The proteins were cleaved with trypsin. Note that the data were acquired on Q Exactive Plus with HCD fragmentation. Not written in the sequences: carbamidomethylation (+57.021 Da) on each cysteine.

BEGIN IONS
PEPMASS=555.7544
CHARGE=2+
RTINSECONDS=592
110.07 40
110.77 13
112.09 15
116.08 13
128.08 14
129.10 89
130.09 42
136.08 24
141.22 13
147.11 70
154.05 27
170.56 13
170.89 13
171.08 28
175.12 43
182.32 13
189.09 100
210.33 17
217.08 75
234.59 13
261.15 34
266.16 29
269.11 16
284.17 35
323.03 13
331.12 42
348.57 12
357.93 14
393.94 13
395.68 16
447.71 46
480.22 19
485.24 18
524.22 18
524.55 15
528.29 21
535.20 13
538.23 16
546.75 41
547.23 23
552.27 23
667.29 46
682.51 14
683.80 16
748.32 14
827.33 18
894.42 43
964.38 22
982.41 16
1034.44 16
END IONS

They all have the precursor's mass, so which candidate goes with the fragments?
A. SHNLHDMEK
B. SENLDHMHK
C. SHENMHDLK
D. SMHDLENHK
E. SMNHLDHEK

Answer B: SENLDHMHK.

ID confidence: confident
Matched peaks:
y(1) +K 147.11
y(2) +H 284.17
y(4) +HM 552.27
y(5) +D 667.29
y(7) +NL 894.42
y(7)²⁺ 447.71
b(2) +SE 217.08
b(3) +N 331.12
b(7) 827.33
b(8) +H 964.38
y(1)-H2O 129.10
y(1)-NH3 130.09
y(2)-H2O 266.16
a(2) 189.09
precursor-H2O²⁺ 546.75
precursor-NH3²⁺ 547.23
int HM 269.11
int NLDH 480.22
imm(H) 110.07